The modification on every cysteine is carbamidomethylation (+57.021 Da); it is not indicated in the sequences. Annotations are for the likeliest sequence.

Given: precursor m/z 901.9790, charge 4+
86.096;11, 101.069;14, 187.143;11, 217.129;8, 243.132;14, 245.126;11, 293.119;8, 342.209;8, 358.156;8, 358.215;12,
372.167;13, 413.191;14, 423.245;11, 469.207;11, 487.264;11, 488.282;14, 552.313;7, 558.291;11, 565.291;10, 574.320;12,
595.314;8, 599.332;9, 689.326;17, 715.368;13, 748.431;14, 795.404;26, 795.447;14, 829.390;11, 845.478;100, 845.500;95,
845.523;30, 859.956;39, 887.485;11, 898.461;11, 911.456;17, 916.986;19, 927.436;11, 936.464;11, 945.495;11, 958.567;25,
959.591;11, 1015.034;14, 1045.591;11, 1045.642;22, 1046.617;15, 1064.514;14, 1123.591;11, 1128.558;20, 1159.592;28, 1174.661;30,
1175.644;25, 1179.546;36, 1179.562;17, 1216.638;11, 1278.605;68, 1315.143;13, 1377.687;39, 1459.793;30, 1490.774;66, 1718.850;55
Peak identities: y4 = 488.282; y6 = 748.431; y7 = 845.478; y7++ = 423.245; y8 = 958.567; y9 = 1045.591; y10 = 1174.661; y13 = 1459.793; y17++ = 887.485; b9 = 927.436; b10 = 1064.514; b11 = 1179.546; b12 = 1278.605; b13 = 1377.687; b14 = 1490.774; b15++ = 795.404; b16 = 1718.850; b23++ = 1159.592; y3-NH3 = 342.209; b18-NH3++ = 936.464; b20-H2O++ = 1015.034; b26-H2O++ = 1315.143; LE internal = 243.132; PF internal = 245.126; LPF internal = 358.215; PFLEA internal = 558.291; Imm-L/I = 86.096
Plausible peptides:
* ERVLEGGEGHDVVLVEIGGTVGDIESLPFLEAIR, 99%
Mods: none
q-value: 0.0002
Protein match: CTP synthase (pyrG, P0A7E7)
Position in protein: 125-158
Protein's organism: Escherichia coli
Measured neutral mass: 3603.887 Da
Order not shown by the fragments: E1-G9, G18-V21, G22-D23, F29-L30, E31-R34

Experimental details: Sample origin: Escherichia coli. Recorded for this sample: extract: phosphopeptide enrichment. The peptides come from proteins digested with trypsin. Analysis was carried out on TripleTOF 5600.